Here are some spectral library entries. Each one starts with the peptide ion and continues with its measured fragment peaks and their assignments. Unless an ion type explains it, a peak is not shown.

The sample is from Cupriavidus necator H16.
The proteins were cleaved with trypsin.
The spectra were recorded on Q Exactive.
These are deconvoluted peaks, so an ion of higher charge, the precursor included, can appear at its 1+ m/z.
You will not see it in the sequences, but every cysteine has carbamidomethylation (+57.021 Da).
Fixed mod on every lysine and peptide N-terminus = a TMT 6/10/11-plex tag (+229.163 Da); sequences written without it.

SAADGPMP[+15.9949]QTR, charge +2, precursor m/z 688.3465
101.072 ... 9 (Imm-Q)
112.088 ... 12 (Imm-R-NH3)
158.093 ... 14 (y1-NH3)
175.120 ... 47 (y1)
230.171 ... 70 (cleaved tag)
259.141 ... 7 (y2-NH3)
276.168 ... 5 (y2)
289.208 ... 9 (a1)
317.204 ... 15 (b1)
360.246 ... 6 (a2)
388.241 ... 12 (b2)
459.278 ... 10 (b3)
499.264 ... 5 (y4-H2O)
500.247 ... 7 (y4-NH3)
517.276 ... 6 (y4)
546.309 ... 4 (a4)
574.305 ... 60 (b4)
631.325 ... 26 (b5)
728.376 ... 5 (b6)
784.378 ... 56 (y7-H2O)
802.389 ... 34 (y7)
831.424 ... 12 (a7)
859.418 ... 18 (b7)
1041.474 ... 4 (y10-H2O)
1375.693 ... 100 (precursor)
Chance of being right: 99%

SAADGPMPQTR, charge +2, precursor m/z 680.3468
112.088 ... 2 (Imm-R-NH3)
158.093 ... 3 (y1-NH3)
175.120 ... 18 (y1)
230.171 ... 27 (cleaved tag)
259.141 ... 2 (y2-NH3)
276.171 ... 4 (y2)
289.209 ... 3 (a1)
317.204 ... 7 (b1)
327.169 ... 2 (int(PQT))
360.246 ... 2 (a2)
388.242 ... 6 (b2)
459.278 ... 4 (b3)
484.254 ... 8 (y4-NH3)
501.280 ... 5 (y4)
574.305 ... 33 (b4)
631.327 ... 10 (b5)
671.347 ... 2 (precursor-H2O²⁺)
671.838 ... 2 (precursor-NH3²⁺)
728.378 ... 5 (b6)
769.367 ... 3 (y7-NH3)
786.395 ... 54 (y7)
831.424 ... 7 (a7)
859.422 ... 12 (b7)
901.414 ... 1 (y8)
1043.496 ... 4 (y10)
1084.531 ... 2 (b9)
1359.690 ... 100 (precursor)
Chance of being right: 99%